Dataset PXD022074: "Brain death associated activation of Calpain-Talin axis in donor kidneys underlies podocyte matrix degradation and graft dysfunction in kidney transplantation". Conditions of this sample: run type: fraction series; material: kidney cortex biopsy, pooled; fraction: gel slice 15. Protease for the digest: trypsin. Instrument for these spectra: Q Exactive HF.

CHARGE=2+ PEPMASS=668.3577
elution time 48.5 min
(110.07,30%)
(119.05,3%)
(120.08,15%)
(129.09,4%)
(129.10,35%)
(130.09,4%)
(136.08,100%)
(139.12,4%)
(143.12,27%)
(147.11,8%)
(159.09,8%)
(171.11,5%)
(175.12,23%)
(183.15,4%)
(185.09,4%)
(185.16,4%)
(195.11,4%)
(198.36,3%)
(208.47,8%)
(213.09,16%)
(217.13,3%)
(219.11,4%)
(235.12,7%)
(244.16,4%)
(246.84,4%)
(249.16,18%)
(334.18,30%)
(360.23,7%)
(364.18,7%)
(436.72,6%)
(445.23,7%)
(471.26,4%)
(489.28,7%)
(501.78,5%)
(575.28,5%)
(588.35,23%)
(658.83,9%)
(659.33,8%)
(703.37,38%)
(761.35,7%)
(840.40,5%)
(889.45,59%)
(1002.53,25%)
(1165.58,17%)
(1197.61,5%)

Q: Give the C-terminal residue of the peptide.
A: Residue: lysine (K).

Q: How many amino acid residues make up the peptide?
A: 11 residues long.

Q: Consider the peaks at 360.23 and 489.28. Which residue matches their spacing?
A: The residue mass of glutamate (E) is 129.04, which matches the gap of 129.05.

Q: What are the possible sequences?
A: {"GIYLWDVEGRK": "99%"}

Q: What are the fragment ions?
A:
mz,ion
147.11,y(1)
360.23,y(3)
489.28,y(4)
588.35,y(5)
703.37,y(6)
889.45,y(7)
445.23,y(7)++
1002.53,y(8)
501.78,y(8)++
1165.58,y(9)
171.11,b(2)
334.18,b(3)
129.10,y(1)-H2O
130.09,y(1)-NH3
471.26,y(4)-H2O
436.72,y(7)-NH3++
143.12,a(2)
136.08,Imm-Y
159.09,Imm-W